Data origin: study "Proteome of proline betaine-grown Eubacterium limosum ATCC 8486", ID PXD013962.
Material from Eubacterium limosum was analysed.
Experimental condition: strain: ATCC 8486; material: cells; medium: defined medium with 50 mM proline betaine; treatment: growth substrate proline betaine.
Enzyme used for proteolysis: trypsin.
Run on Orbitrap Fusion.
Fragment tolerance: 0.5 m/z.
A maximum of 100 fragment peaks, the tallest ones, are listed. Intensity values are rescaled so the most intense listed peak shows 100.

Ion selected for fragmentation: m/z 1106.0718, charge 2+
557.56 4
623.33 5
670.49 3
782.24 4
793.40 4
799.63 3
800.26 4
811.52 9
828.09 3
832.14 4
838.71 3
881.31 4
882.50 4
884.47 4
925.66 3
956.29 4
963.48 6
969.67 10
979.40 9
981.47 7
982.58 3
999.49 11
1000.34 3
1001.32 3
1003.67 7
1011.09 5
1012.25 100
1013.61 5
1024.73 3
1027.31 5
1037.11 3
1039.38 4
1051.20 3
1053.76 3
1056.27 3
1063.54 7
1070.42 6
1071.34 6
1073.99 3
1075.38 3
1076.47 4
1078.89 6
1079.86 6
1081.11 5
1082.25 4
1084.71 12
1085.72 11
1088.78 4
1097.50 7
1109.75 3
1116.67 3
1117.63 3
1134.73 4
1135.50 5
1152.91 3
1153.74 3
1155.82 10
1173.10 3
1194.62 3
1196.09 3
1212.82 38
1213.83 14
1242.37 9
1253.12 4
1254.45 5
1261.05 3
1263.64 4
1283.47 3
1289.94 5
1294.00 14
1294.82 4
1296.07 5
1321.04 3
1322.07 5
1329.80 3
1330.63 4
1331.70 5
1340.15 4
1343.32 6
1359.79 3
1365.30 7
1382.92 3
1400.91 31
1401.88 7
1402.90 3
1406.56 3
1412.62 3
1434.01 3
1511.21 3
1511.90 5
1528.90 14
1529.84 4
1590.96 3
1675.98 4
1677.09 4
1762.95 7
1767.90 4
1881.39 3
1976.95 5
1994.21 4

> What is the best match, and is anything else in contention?
TSPYSFQGMGADGLELLLLAK (firm, 99%)

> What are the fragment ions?
557.56  y5
670.49  y6
799.63  y7
969.67  y9
1084.71  y10
1155.82  y11
1212.82  y12
1400.91  y14
1528.90  y15
1675.98  y16
1762.95  y17
1012.25  y19++
811.52  b7
999.49  b9
1242.37  b12
1412.62  b14
1767.90  b17
1382.92  y14-H2O
1511.90  y15-NH3
793.40  b7-H2O
981.47  b9-H2O
1039.38  b10-NH3
1976.95  b19-NH3
1000.34  b9 iso1
1213.83  y12 iso1
1401.88  y14 iso1
1529.84  y15 iso1
1677.09  y16 iso1

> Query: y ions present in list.
y5, y6, y7, y9, y10, y11, y12, y14, y15, y16, y17 and y19.

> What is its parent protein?
3-deoxy-7-phosphoheptulonate synthase (aroF, A0ABT5UUX8), residues 134 to 154; it is shared, with other genes numbering 2.